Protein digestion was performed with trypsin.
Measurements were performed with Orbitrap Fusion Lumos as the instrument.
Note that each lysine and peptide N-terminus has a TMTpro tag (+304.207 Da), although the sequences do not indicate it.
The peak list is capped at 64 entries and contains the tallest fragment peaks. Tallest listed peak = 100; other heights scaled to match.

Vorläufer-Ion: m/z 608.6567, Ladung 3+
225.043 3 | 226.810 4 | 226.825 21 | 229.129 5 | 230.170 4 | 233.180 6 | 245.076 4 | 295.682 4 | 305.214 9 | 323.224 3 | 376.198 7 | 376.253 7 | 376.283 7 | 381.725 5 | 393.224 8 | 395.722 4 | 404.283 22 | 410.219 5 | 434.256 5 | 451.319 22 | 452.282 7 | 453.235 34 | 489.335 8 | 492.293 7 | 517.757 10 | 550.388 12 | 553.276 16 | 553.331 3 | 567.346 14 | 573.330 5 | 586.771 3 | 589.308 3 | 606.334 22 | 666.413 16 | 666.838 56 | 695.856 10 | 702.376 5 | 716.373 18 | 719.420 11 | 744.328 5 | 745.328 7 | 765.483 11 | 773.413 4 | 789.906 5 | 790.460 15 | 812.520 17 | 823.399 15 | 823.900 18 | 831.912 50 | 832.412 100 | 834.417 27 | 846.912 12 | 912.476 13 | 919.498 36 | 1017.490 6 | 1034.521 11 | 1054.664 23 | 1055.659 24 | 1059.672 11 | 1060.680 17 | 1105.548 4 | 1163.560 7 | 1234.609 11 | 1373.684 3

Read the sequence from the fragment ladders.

At charge 3+, a precursor m/z of 608.6567 gives a neutral mass of 1822.948 Da.

y ions, from the C-terminus, starting at water plus a proton (19.018):
y ion 393.224: +374.206 = a gap, left open
y ion 492.293: +99.069 = V
y ion 606.334: +114.041 = N
y ion 719.420: +113.086 = L/I
y ion 790.460: +71.040 = A
y ion 919.498: +129.038 = E
y ion 1163.560: +244.062 = a gap (could be D + E, in either order)
y ion 1234.609: +71.049 = A
The gap from the last y ion to the whole peptide (MH+) is 589.35, which corresponds to a gap (could be E + R, or V + W, after taking off the terminal +304.21, in either order)

Beginning at a proton (1.007), read the b ions from the N-terminus:
b1 434.256: +433.249 = E with the terminal +304.21
b ion 1105.548: +671.292 = a gap, left open

b 434.256 plus y 1234.609 differs from the neutral mass plus two protons by 156.10 = R

The steps fix ERA<244.062>EALNV<374.206>, where a mass stands for residues that they leave open. Each L may be isoleucine.

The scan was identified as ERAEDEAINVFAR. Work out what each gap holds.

The gap of 244.062 is ED, calculated 244.070.
The gap of 374.206 is FAR, calculated 374.207.
Whole peptide: calculated 1822.950 Da, measured 1822.948.

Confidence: 0.99
Fragment annotation:
- y2-NH3, 229.129
- b2^2, 295.682
- cleaved tag, 305.214
- y3-NH3, 376.198
- y3, 393.224
- b4^2, 395.722
- b1, 434.256
- b5^2, 453.235
- y4, 492.293
- b6^2, 517.757
- b7^2, 553.276
- b2-NH3, 573.330
- y5-NH3, 589.308
- y5, 606.334
- b9^2, 666.838
- y12^2, 695.856
- b10^2, 716.373
- y6, 719.420
- b4-NH3, 773.413
- b11^2, 789.906
- y7, 790.460
- p^2, 912.476
- y8, 919.498
- b7, 1105.548
- y10, 1163.560
- y11, 1234.609
- y12-NH3, 1373.684